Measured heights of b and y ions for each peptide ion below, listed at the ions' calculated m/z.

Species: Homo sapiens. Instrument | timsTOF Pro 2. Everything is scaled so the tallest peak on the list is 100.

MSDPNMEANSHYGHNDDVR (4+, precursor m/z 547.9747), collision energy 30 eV
274.187 -- 36 (y2)
389.214 -- 100 (y3)
504.241 -- 43 (y4)
545.202 -- 16 (b5)
600.263 -- 63 (y10++)
618.284 -- 32 (y5)
755.343 -- 62 (y6)
757.324 -- 71 (y13++)
812.365 -- 60 (y7)
879.866 -- 16 (y15++)
975.428 -- 35 (y8)
1112.487 -- 16 (y9)
1199.519 -- 17 (y10)
1313.562 -- 19 (y11)

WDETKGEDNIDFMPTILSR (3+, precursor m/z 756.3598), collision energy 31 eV
488.319 -- 47 (y4)
538.220 -- 45 (b9++)
594.762 -- 75 (b10++)
652.276 -- 53 (b11++)
686.420 -- 100 (y6)
725.810 -- 37 (b12++)
817.460 -- 28 (y7)
964.528 -- 59 (y8)
983.483 -- 65 (y17++)
1075.433 -- 32 (b9)
1303.544 -- 32 (b11)

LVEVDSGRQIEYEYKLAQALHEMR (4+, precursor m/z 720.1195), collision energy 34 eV
213.160 -- 100 (b2)
306.159 -- 15 (y2)
342.202 -- 56 (b3)
435.202 -- 27 (y3)
442.724 -- 39 (y7++)
534.785 -- 29 (y9++)
549.301 -- 34 (b10++)
556.298 -- 64 (b5)
572.261 -- 69 (y4)
598.832 -- 84 (y10++)
613.822 -- 16 (b11++)
680.364 -- 12 (y11++)
685.345 -- 77 (y5)
700.351 -- 30 (b7)
744.885 -- 25 (y12++)
756.382 -- 56 (y6)
826.417 -- 15 (y13++)
884.441 -- 69 (y7)
890.938 -- 34 (y14++)
955.478 -- 40 (y8)
984.511 -- 69 (b9)
1068.562 -- 89 (y9)
1097.595 -- 12 (b10)
1196.657 -- 32 (y10)
1359.720 -- 30 (y11)